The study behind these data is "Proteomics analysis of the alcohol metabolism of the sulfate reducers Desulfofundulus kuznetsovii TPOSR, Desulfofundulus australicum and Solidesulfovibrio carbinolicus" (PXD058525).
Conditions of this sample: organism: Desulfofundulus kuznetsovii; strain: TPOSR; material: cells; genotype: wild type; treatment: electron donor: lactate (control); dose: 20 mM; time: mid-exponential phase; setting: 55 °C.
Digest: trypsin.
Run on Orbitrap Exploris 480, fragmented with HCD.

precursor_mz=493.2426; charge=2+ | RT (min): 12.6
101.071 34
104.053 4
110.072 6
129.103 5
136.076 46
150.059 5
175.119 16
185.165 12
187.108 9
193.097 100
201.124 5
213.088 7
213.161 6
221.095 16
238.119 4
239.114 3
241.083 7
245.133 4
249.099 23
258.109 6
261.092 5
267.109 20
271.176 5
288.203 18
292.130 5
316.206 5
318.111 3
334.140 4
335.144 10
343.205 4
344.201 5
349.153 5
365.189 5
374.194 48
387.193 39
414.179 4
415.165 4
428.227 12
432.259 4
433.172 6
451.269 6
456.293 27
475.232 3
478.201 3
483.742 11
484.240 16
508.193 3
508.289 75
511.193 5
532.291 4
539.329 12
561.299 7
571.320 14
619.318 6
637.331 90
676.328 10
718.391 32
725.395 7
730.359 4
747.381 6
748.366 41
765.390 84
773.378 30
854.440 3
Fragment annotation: 193.097 -> a2; 637.331 -> y5; 765.390 -> y6; 508.289 -> y4; 374.194 -> y6-H2O²⁺; 136.076 -> imm Y; 748.366 -> y6-NH3; 101.071 -> imm Q; 288.203 -> y2; 175.119 -> y1; 484.240 -> precursor-H2O²⁺; 221.095 -> b2; 619.318 -> y5-H2O; 747.381 -> y6-H2O; 258.109 -> int(QE); 451.269 -> y3; 349.153 -> b3; 292.130 -> int(YQ); 271.176 -> y2-NH3
Hits:
#1 GYQEGYLR (0.99)
Precursor mass error: +4.2 ppm; Explained intensity: 61%; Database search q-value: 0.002; Source protein: Fumarate hydratase subunit alpha (SAMN02745219_00424, A0A1M6BKT2); Position in protein: 100-107; Order not fixed by the main ion series: G1-Y2